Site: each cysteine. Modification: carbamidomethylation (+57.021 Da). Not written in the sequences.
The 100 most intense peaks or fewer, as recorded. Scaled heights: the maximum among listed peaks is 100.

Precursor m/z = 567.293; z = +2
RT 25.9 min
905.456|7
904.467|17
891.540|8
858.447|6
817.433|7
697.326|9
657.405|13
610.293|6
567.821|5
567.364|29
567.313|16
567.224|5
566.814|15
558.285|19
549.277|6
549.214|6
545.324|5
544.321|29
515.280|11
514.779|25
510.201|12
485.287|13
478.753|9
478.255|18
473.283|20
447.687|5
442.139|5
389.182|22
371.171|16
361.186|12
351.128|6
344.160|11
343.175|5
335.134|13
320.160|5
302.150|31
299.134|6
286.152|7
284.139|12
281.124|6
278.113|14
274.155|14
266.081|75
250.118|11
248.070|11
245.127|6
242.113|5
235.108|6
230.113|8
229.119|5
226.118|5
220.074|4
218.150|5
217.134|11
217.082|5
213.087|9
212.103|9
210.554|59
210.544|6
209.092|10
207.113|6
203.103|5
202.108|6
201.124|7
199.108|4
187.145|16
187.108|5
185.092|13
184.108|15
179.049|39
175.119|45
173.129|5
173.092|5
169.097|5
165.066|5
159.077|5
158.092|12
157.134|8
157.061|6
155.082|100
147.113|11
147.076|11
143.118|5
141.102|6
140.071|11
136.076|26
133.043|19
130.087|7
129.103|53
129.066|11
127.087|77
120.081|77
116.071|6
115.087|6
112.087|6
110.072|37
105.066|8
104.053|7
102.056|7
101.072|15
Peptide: QTSCLAGLQR
Estimated probability: 99%
Next best: none in contention
PTMs: only the fixed ones
Calculated mass: 1132.5659 Da
Matched intensity: 17%
Bonds covered: 6 of 9
Fragment ions: a1 (101.072), imm R-NH3 (112.087), imm C(cam) (133.043), y1-NH3 (158.092), y1 (175.119), b2-H2O (212.103), b2-NH3 (213.087), b2 (230.113), y2-NH3 (286.152), b3-H2O (299.134), y4 (473.283), y5 (544.321), y5 isotope (545.324), prec-H2O++ (558.285), y6 (657.405), y7 (817.433), y8 (904.467)

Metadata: The sample derives from Macrostomum lignano. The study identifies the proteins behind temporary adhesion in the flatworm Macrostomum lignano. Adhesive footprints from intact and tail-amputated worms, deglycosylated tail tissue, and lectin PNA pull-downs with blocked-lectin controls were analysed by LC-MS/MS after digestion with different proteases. Proteolysis: trypsin. Fragmentation: HCD; instrument: Q Exactive.